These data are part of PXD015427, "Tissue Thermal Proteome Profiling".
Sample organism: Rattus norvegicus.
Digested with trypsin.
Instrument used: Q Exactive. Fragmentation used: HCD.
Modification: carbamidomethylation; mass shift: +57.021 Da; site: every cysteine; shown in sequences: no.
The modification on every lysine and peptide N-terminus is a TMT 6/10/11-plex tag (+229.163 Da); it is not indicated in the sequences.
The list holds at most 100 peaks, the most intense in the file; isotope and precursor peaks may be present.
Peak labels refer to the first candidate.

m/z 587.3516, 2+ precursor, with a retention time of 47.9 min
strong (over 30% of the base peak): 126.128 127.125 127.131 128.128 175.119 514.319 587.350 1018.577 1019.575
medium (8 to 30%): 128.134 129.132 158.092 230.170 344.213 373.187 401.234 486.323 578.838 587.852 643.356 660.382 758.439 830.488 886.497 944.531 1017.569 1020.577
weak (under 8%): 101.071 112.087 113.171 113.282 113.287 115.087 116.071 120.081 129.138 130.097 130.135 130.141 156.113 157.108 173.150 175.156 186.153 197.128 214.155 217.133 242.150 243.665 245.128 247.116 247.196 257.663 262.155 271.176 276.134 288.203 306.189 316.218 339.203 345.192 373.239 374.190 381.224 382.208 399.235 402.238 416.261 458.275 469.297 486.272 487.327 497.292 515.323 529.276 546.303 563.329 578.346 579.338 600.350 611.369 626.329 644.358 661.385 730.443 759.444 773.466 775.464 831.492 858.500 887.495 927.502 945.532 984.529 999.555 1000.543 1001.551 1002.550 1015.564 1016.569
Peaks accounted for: 587.350: prec²⁺, 514.319: b3, 126.128: reporter ion, 127.131: reporter ion, 127.125: reporter ion, 128.128: reporter ion, 175.119: y1, 401.234: b2, 587.852: prec²⁺ 13C, 660.382: y5, 486.323: a3, 128.134: reporter ion, 230.170: intact tag, 373.187: internal PFQ, 758.439: b5, 643.356: y5-NH3, 129.132: reporter ion, 886.497: b6, 158.092: y1-NH3, 344.213: b1, 830.488: y7, 578.838: prec-NH3²⁺, 245.128: internal PF, 217.133: internal PF-CO, 101.071: immonium Q, 129.138: reporter ion, 515.323: b3 13C, 271.176: y2-NH3, 730.443: a5, 316.218: a1, 486.272: internal IPFQ, 130.135: reporter ion, 373.239: a2, 661.385: y5 13C, 288.203: y2, 112.087: immonium R-NH3, 399.235: y3-NH3, 858.500: a6, 578.346: prec-H2O²⁺, 773.466: y6, 611.369: b4, 831.492: y7 13C, 497.292: b3-NH3, 644.358: y5-NH3 13C, 487.327: a3 13C, 276.134: internal FQ, 579.338: prec-NH3²⁺ 13C, 887.495: b6 13C, 374.190: internal PFQ 13C, 120.081: immonium F, 759.444: b5 13C, 242.150: internal QL, 214.155: internal QL-CO, 416.261: y3, 402.238: b2 13C, 563.329: y4, 157.108: y1-H2O, 130.141: reporter ion, 546.303: y4-NH3
Call: NGIPFQLR
Reliability: almost certain
Mods: only the fixed ones | Formula: C51[13C]4H89N14[15N]O13 | Calculated monoisotopic mass: 1172.6869 Da | Bond coverage: 7 of 7 | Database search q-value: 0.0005 | Precursor neutral mass: 1172.689 Da | Stretches of unproven order: none